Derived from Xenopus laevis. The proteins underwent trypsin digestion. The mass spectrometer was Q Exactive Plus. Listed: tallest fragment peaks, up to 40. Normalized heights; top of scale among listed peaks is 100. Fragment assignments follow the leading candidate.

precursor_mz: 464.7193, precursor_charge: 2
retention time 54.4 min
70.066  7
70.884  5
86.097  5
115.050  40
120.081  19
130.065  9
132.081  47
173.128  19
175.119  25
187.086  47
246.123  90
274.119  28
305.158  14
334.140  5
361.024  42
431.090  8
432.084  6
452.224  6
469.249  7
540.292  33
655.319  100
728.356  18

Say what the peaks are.
- 120.081: immonium F
- 175.119: y1
- 246.123: a2
- 274.119: b2
- 305.158: y2-NH3
- 334.140: internal DAF
- 452.224: y3-NH3
- 540.292: y4
- 655.319: y5

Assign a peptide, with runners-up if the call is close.
SWDAFFR (confidence 98%)

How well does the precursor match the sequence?
The calculated value is m/z 464.7192, and the resulting error is +0.2 ppm.